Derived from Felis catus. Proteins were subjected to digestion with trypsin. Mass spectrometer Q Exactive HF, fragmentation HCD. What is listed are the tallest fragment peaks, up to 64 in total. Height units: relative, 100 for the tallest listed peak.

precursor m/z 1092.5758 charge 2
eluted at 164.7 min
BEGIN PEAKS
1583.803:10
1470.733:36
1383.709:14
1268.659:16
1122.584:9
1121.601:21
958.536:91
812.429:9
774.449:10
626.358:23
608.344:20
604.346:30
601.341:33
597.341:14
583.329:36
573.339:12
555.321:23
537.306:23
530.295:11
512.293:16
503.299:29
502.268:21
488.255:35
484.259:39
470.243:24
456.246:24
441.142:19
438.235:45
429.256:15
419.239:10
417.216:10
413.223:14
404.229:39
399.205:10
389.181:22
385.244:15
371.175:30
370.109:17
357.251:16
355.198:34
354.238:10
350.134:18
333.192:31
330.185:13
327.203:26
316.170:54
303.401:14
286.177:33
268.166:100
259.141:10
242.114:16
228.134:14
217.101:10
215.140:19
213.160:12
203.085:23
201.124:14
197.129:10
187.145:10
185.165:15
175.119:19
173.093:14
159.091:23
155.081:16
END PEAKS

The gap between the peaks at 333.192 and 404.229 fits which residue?
Taking the difference yields 71.037, in agreement with alanine (A), residue mass 71.037.

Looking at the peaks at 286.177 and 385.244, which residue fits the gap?
The gap equals 99.067 and corresponds to valine (V), which has a residue mass of 99.068.

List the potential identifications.
1. ATLVCLISDFYPSGLTVAWK	0.99

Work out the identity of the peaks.
b_3-18 (268.166), y_9 (958.536), y_2-17 (316.170), y_3 (404.229), y_13 (1470.733), b_6-18 (583.329), b_5 (488.255), PSGL internal (355.198), b_3 (286.177), b_6 (601.341), y_2 (333.192), y_5 (604.346), y_4 (503.299), PSGLT internal (456.246), b_5-18 (470.243), immonium W (159.091), VC internal (203.085), y_10 (1121.601), TL internal (215.140), SDF internal (350.134), b_2-18 (155.081), a_4 (357.251), PSG internal (242.114), y_11 (1268.659), LVCL internal (429.256), b_4 (385.244), LV-28 internal (185.165), IS internal (201.124), y_12 (1383.709), b_2 (173.093), CLI internal (330.185), LV internal (213.160), TL-28 internal (187.145), y_7 (774.449), TLVC internal (417.216), TL-18 internal (197.129), y_14 (1583.803), CL internal (217.101)

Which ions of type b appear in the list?
b2, b3, b4, b5 and b6.